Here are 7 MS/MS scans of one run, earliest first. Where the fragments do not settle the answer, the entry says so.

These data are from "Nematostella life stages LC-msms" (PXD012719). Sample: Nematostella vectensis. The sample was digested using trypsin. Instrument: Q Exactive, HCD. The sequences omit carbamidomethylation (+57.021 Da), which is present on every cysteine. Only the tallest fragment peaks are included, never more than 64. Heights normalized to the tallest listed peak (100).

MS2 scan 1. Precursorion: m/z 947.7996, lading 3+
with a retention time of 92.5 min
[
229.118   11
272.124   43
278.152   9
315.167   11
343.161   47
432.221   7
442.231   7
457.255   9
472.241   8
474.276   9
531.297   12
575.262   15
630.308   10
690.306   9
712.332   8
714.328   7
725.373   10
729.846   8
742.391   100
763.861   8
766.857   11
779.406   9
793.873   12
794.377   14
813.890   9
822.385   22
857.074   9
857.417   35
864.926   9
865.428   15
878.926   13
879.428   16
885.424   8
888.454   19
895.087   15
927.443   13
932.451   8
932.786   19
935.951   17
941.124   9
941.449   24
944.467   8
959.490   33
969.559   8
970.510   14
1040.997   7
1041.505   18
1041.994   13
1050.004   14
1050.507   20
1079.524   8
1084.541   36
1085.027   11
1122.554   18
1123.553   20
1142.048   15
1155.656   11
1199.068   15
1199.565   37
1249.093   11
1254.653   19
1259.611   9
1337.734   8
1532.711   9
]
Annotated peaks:
278.152 y2 +MK
474.276 y4 +PV
531.297 y5 +G
742.391 y7 +PN
857.417 y8 +D
970.510 y9 +L
1084.541 y10 +N
1254.653 y12 +GI
229.118 b2 +LD
472.241 b4 +KD
779.406 b7 +GLH
1079.524 b9 +YH
729.846 b12²⁺ +MTF
793.873 b13²⁺ +Q
822.385 b14²⁺ +G
878.926 b15²⁺ +I
935.951 b16²⁺ +N
1050.004 b18²⁺ +LD
725.373 y7-NH3
927.443 b16-NH3²⁺
1040.997 b18-H2O²⁺
343.161 internal-NLD
794.377 b13²⁺ iso1
879.428 b15²⁺ iso1
1041.505 b18-H2O²⁺ iso1
1050.507 b18²⁺ iso1
Proposed sequence: LDKDGLHYHMTFQGINLDPNGPVMK as its M+1 isotope
Confidence in the match: 99%

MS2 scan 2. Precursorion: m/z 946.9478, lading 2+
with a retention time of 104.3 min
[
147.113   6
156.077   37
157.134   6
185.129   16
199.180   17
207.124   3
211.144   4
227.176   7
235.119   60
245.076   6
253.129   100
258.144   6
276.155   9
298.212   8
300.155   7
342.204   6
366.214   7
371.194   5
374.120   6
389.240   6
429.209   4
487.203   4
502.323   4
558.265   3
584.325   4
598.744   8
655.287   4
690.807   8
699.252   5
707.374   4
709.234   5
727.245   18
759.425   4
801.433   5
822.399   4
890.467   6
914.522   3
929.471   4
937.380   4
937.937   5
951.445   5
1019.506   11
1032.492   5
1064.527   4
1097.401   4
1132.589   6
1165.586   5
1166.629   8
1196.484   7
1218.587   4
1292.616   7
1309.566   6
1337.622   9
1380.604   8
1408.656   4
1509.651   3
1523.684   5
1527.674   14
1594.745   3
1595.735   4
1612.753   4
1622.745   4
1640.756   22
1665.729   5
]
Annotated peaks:
147.113 y1 +K
276.155 y2 +E
389.240 y3 +I
502.323 y4 +I
759.425 y6 +EQ
890.467 y7 +M
1019.506 y8 +E
1132.589 y9 +I
1292.616 y10 +C
1665.729 y13 +DEE
227.176 b2 +II
342.204 b3 +D
258.144 y2-H2O
199.180 a2
937.937 p-NH3²⁺
Proposed sequence: IIDEECIEMEQIIEK as its M+1 isotope
Confidence in the match: 90%

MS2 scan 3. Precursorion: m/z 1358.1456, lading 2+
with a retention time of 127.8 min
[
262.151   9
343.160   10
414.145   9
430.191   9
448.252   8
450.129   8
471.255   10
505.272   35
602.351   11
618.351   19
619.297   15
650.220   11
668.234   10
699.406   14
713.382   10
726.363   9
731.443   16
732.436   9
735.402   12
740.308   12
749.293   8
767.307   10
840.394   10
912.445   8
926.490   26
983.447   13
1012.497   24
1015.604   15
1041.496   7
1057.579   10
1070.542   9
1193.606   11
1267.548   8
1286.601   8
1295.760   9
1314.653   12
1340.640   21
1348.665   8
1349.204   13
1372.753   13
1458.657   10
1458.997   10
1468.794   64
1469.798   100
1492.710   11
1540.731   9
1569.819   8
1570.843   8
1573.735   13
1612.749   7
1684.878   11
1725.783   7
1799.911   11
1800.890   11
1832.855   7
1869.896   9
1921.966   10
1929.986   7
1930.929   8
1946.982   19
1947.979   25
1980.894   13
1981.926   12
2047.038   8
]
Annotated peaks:
262.151 y2 +SR
448.252 y4 +SV
505.272 y5 +G
618.351 y6 +I
731.443 y7 +I
1015.604 y10 +GNI
1468.794 y14
1569.819 y15 +T
1684.878 y16 +N(+0.98)
1799.911 y17 +D
1946.982 y18 +F
450.129 b4
668.234 b6 +AF
767.307 b7 +V
650.220 b6-H2O
749.293 b7-H2O
1469.798 y14 iso1
1947.979 y18 iso1
Proposed sequence: SCSDAFVFDN(+0.98)TPPQMGNIIIGSVSR as its M+2 isotope
Confidence in the match: 65%
Other possibilities: SCSDAFVFDNTPPQ(+0.98)MGNIIIGSVSR as its M+2 isotope - 20%

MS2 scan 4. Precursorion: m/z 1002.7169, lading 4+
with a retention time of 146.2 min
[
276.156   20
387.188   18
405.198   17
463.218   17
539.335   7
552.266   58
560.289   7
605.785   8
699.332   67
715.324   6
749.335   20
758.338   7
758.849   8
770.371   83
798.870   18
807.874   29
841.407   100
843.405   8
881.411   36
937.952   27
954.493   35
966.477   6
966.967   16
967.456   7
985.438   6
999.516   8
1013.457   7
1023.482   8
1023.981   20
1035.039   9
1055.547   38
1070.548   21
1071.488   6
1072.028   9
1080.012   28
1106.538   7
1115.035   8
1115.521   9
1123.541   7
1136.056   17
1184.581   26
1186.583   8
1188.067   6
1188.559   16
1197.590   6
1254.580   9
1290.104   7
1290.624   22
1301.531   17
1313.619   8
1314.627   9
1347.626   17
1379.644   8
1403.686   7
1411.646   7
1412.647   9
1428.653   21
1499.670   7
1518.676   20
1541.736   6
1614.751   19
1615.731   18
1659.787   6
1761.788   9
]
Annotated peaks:
276.156 y2 +EK
405.198 y3 +E
552.266 y4 +F
699.332 y5 +F
770.371 y6 +A
841.407 y7 +A
954.493 y8 +L
1055.547 y9 +T
1184.581 y10 +E
1313.619 y11 +E
1499.670 y13 +AD
539.335 b5
605.785 b11²⁺
1428.653 b13 +SM
758.338 b14²⁺ +S
1614.751 b15 +V
807.874 b15²⁺
1761.788 b16 +F
881.411 b16²⁺
937.952 b17²⁺ +L
966.477 b18²⁺ +G
1023.482 b19²⁺ +N
1080.012 b20²⁺ +L
1123.541 b21²⁺ +S
1254.580 b23²⁺ +FD
1290.104 b24²⁺ +A
1347.626 b25²⁺ +D
387.188 y3-H2O
1411.646 y12-NH3
749.335 b14-H2O²⁺
798.870 b15-H2O²⁺
1115.035 b21-NH3²⁺
1188.067 b22-H2O²⁺
1188.559 b22-NH3²⁺
1518.676 b28-NH3²⁺
463.218 internal-LSFD
1023.981 b19²⁺ iso1
1314.627 y11 iso1
1412.647 y12-NH3 iso1
Proposed sequence: AKNPKPTDDNESMSVFLGNLSFDADEETLAAFFEEK as its M+1 isotope
Confidence in the match: 98%

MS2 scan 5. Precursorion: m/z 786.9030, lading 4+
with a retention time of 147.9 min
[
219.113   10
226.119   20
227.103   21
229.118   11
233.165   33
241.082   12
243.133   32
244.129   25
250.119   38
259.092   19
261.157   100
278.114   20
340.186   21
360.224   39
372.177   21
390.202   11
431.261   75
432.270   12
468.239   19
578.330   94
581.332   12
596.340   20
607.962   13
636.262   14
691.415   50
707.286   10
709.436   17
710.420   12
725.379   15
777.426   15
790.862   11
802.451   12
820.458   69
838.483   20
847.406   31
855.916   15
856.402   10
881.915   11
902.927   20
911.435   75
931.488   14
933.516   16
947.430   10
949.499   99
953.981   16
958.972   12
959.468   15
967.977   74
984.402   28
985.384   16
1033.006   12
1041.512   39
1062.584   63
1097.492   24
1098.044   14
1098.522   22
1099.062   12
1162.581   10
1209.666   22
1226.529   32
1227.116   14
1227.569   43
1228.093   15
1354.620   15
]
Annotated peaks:
261.157 y2 +NK
360.224 y3 +V
431.261 y4 +A
578.330 y5 +F
691.415 y6 +L
820.458 y7 +E
949.499 y8 +E
1062.584 y9 +L
1209.666 y10 +F
278.114 b2 +NY
636.262 b5 +DKD
984.402 b9
1097.492 b10 +L
1226.529 b11 +E
1354.620 b12 +K
790.862 b14²⁺ +PE
847.406 b15²⁺ +L
911.435 b16²⁺ +Q
607.962 b16³⁺
967.977 b17²⁺ +L
1041.512 b18²⁺ +F
1098.044 b19²⁺ +L
1162.581 b20²⁺ +E
244.129 y2-NH3
802.451 y7-H2O
931.488 y8-H2O
902.927 b16-NH3²⁺
958.972 b17-H2O²⁺
959.468 b17-NH3²⁺
1033.006 b18-NH3²⁺
250.119 a2
219.113 internal-FA
227.103 internal-PE
241.082 internal-EE-H2O
243.133 internal-LE
259.092 internal-EE
340.186 internal-PEL
372.177 internal-LEE
390.202 internal-FLE
581.332 internal-PELQL
Proposed sequence: NYDKDGSGFLEKPELQLFLEELFAVNK as its M+1 isotope
Confidence in the match: 99%

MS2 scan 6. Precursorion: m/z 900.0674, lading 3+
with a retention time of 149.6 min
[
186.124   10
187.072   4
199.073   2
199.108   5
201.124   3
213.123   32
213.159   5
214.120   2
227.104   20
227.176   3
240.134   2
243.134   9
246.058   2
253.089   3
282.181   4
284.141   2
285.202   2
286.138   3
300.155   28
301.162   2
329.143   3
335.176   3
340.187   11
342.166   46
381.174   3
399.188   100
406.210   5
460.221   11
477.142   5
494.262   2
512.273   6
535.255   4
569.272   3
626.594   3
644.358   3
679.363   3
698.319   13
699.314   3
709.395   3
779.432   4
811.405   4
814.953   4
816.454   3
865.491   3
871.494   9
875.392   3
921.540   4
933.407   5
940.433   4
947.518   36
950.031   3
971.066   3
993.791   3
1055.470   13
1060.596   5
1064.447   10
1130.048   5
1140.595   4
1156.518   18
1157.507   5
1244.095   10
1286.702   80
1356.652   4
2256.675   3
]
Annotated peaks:
335.176 y3 +GMK
406.210 y4 +A
535.255 y5 +E
698.319 y6 +Y
811.405 y7 +I
940.433 y8 +E
1055.470 y9 +D
1156.518 y10 +T
1356.652 y12 +SL
1157.507 y20²⁺
286.138 b3 +VAD
569.272 b5 +PW
933.407 b9
1064.447 b10 +M
Proposed sequence: VADPWGGSYMM(+15.99)ESLTDEIYEAGMK as its M+2 isotope
Confidence in the match: 60%
Other possibilities: VADPWGGSYM(+15.99)MESLTDEIYEAGMK as its M+2 isotope - 30%
Same sequence; the site is what is uncertain.

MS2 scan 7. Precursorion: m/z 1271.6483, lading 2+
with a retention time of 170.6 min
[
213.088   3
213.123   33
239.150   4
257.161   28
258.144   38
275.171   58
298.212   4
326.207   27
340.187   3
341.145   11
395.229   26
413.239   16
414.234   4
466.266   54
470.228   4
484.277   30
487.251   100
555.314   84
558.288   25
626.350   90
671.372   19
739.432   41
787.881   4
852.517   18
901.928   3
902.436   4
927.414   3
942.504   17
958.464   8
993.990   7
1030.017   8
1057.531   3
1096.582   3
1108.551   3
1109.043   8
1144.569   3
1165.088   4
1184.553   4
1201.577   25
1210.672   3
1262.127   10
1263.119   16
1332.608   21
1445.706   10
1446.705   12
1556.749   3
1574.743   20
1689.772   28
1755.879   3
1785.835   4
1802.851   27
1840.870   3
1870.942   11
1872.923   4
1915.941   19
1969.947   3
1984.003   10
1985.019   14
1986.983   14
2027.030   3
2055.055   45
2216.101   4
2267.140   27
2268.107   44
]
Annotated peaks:
275.171 y2 +QK
487.251 y4 +PD
558.288 y5 +A
671.372 y6 +L
942.504 y8 +RD
1057.531 y9 +D
1144.569 y10 +S
1201.577 y11 +G
1332.608 y12 +M
1445.706 y13 +L
1574.743 y14 +E
787.881 y14²⁺
1689.772 y15 +D
1802.851 y16 +L
901.928 y16²⁺
1915.941 y17 +L
958.464 y17²⁺
1986.983 y18 +A
993.990 y18²⁺
2216.101 y21 +SAA
1108.551 y21²⁺
1165.088 y22²⁺ +L
414.234 b4
1210.672 b12
1985.019 b19
2268.107 b22 +APD
257.161 y2-H2O
258.144 y2-NH3
470.228 y4-NH3
1184.553 y11-NH3
1556.749 y14-H2O
1785.835 y16-NH3
1969.947 y18-NH3
1263.119 p-NH3²⁺
213.088 internal-PD
298.212 internal-ALL
341.145 internal-PDQ
413.239 internal-ALLD
902.436 y16²⁺ iso1
1446.705 y13 iso1
Proposed sequence: (+43.01)-AVLSAAALLDELMGSDRDLAPDQK
Confidence in the match: 40%